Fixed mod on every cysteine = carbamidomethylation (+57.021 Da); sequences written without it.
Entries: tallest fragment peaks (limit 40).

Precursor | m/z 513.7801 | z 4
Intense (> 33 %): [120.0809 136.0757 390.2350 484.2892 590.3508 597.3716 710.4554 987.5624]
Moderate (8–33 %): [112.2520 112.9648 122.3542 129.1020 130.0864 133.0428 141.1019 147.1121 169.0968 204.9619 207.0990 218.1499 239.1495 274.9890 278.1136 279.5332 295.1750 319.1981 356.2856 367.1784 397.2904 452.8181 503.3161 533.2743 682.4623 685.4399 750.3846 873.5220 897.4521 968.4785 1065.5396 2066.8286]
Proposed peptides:
1) VRVELLYNPAFCSLATAK	99%
Mods: only the fixed ones
Elemental formula: C93H150N24O26S
Mass error: +1.9 ppm
Bonds covered: 14 of 17
Taxon: Bos taurus
Order taken from the database: V1-E4
Interpreted peaks: {"b2-17(2+)": 120.0809, "y1-18": 129.1020, "y1-17": 130.0864, "Imm-C(cam)": 133.0428, "Imm-Y": 136.0757, "internal-PA-28": 141.1019, "y1": 147.1121, "internal-PA": 169.0968, "y2": 218.1499, "b2-17": 239.1495, "internal-YN": 278.1136, "y3": 319.1981, "y7-17(2+)": 367.1784, "y4": 390.2350, "b4": 484.2892, "y5": 503.3161, "y10(2+)": 533.2743, "y6": 590.3508, "b5": 597.3716, "a6": 682.4623, "b6": 710.4554, "y7": 750.3846, "b7": 873.5220, "y8": 897.4521, "y9": 968.4785, "b8": 987.5624, "y10": 1065.5396}

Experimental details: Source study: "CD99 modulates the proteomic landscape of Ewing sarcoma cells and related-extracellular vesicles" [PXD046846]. The material is from Homo sapiens. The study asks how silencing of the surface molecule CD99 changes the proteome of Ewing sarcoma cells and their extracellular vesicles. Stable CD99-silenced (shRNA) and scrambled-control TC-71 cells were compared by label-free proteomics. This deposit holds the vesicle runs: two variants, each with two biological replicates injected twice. Sample details: strain: TC-71; material: extracellular vesicles from cell culture medium; health: Ewing sarcoma; medium: IMDM with 10% vesicle-depleted fetal bovine serum; time: 24 h conditioning; extract: RIPA lysate, tryptic digest. Peptides were produced with trypsin as the protease. MS/MS acquired on Q Exactive.